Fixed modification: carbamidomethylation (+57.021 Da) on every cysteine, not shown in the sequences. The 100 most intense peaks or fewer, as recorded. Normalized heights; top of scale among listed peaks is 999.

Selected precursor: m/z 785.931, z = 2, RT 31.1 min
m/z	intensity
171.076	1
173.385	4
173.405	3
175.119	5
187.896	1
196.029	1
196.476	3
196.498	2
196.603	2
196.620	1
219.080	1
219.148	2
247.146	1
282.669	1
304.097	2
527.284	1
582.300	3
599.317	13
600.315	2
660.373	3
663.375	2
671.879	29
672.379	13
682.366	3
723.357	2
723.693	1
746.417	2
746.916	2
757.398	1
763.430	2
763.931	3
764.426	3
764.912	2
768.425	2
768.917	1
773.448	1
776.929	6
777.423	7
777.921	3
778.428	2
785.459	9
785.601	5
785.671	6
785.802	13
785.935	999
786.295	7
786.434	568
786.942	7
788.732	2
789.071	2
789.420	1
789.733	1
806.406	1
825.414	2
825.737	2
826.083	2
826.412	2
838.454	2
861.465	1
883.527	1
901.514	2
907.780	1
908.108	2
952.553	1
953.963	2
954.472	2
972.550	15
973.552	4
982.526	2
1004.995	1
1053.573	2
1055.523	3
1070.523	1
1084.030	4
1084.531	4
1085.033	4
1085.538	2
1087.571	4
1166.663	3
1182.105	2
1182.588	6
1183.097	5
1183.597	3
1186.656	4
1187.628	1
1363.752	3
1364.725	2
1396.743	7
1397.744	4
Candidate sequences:
1. LDRVDAQIAALTER (prob. 0.99)
Formula: C66H115N21O23; Theoretical neutral mass: 1569.8475 Da; Matched intensity: 91%; Bond coverage: 11 of 13; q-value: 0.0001; Species: Ferrimicrobium acidiphilum; Measured neutral mass: 1569.847 Da
Fragment ions:
785.935 precursor 2+
786.434 precursor 2+ iso1
671.879 y12 2+
972.550 y9
599.317 b5
672.379 y12 2+ iso1
786.942 precursor 2+ iso2
1396.743 b13
777.423 precursor-NH3 2+
776.929 precursor-H2O 2+
175.119 y1
1186.656 y11
973.552 y9 iso1
1397.744 b13 iso1
1087.571 y10
777.921 precursor-NH3 2+ iso1
1166.663 b11
582.300 b5-NH3
660.373 y6
1053.573 b10
600.315 b5 iso1
663.375 y12-NH3 2+
778.428 precursor-NH3 2+ iso2
982.526 b9
901.514 y8
773.448 y7
527.284 b10 2+

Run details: Source organism: Ferrimicrobium acidiphilum DSM 19497. Experimental condition: run type: fraction series; strain: DSM 19497; material: cells; fraction: basic reverse phase fraction 09. Digestion of the proteins employed trypsin. The peptide ions were fragmented by HCD; the mass spectrometer was Orbitrap Fusion.